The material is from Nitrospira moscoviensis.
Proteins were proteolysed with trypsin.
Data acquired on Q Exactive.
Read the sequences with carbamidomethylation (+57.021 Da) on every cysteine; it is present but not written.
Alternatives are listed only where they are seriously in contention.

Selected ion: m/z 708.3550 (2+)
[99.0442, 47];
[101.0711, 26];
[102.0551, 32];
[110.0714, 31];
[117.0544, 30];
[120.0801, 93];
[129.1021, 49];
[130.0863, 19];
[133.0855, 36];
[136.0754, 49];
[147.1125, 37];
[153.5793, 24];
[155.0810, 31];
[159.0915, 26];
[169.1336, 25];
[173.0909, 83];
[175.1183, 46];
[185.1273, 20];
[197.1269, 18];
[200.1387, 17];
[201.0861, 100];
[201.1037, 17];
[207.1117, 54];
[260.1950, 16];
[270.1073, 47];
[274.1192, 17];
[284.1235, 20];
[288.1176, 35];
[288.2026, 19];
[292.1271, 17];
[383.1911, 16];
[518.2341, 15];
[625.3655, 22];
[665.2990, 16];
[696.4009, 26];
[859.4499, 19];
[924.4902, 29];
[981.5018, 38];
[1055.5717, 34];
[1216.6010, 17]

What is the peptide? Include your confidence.
AESFGPMAFAFIK
Confidence: secure
Runners-up: n/a

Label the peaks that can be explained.
102.0551: imm E, 120.0801: imm F, 129.1021: y1-H2O, 130.0863: y1-NH3, 147.1125: y1, 173.0909: a2, 201.0861: b2, 260.1950: y2, 270.1073: b3-H2O, 274.1192: int(SFG-H2O), 288.1176: b3, 292.1271: int(SFG), 625.3655: y5, 696.4009: y6, 924.4902: y8, 981.5018: y9

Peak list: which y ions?
y1, y2, y5, y6, y8 and y9.